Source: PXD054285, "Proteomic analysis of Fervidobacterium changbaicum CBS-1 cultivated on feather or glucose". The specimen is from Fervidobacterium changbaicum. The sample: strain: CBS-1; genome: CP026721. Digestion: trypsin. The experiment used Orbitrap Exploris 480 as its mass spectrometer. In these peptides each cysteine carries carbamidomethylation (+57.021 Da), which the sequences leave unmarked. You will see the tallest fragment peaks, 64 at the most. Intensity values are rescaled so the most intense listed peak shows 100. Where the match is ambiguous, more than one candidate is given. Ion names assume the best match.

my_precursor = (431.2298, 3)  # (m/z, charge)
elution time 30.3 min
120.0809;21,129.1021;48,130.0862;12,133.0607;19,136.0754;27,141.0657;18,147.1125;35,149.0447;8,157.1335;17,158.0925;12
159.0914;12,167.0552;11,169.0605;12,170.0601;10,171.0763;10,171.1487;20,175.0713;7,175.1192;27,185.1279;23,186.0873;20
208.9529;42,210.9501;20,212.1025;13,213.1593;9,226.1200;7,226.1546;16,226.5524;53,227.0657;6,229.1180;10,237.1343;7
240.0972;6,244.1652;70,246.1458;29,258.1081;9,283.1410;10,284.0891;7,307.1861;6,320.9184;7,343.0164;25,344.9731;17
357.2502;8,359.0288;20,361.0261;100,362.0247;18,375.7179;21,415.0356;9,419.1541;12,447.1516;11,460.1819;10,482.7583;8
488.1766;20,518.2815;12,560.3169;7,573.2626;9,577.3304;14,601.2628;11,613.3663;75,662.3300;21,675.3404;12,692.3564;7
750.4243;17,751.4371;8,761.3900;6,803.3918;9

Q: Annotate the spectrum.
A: 175.12 y1 +R | 613.37 y5 | 307.19 y5²⁺ | 750.42 y6 +H | 375.72 y6²⁺ | 482.76 y8²⁺ +DV | 518.28 y9²⁺ +A | 186.09 b2 +AN | 169.06 b2-NH3 | 240.10 b3-NH3 | 158.09 a2

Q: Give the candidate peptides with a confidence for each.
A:
1. ANAADVHPELVR (confidence 99%)

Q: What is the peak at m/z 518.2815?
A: Peak at m/z 518.2815, assigned y9²⁺: the last 9 residues (ADVHPELVR), charge 2+.